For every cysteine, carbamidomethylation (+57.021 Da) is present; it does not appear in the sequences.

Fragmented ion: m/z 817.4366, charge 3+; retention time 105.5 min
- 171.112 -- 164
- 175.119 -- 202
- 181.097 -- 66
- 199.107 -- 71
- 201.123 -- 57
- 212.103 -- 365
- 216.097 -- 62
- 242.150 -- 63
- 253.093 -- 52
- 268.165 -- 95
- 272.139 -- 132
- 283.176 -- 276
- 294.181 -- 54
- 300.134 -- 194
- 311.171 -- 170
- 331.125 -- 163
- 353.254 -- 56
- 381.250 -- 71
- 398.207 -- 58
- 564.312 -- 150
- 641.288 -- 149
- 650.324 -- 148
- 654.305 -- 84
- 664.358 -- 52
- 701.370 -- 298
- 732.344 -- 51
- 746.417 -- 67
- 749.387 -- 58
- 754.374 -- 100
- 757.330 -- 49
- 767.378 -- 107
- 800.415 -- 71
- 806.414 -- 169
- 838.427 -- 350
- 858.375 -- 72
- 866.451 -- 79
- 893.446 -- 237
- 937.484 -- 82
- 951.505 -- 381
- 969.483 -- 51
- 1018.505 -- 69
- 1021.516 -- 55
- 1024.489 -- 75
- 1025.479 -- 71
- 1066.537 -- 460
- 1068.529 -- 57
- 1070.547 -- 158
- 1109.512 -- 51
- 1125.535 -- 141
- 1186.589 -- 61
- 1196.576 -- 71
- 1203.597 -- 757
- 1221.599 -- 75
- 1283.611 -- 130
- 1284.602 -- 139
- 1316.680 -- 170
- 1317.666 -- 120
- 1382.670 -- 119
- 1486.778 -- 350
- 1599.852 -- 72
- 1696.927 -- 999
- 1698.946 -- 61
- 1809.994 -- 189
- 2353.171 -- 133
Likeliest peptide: PGGVSQDLPLGLLHDIHHFIER (very strong)
Mods: none
Molecular formula: C111H172N32O31
Bonds covered: 16 of 21
Fragment matches: int. LG = 171.112; y1 = 175.119; b3 = 212.103; int. SQ = 216.097; int. HD = 253.093; int. PLG = 268.165; a4 = 283.176; b4 = 311.171; int. SQD = 331.125; int. LPLG = 381.250; b5 = 398.207; y4 = 564.312; b7 = 641.288; y10-NH3(2+) = 650.324; y5 = 701.370; b8 = 754.374; y6 = 838.427; b17-H2O(2+) = 866.451; y7 = 951.505; b11 = 1021.516; y8 = 1066.537; y9-NH3 = 1186.589; y9 = 1203.597; y10 = 1316.680; y12 = 1486.778; y13 = 1599.852; y14 = 1696.927; y15 = 1809.994

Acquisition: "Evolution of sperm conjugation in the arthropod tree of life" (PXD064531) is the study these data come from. Recorded for this sample: organism: Cuerna striata; material: spermatostyles (pooled from several males); extract: SDS-PAGE gel slice, in-gel tryptic digest; fraction: gel slice 3. Enzyme used for proteolysis: trypsin. MS used: Orbitrap Fusion Lumos.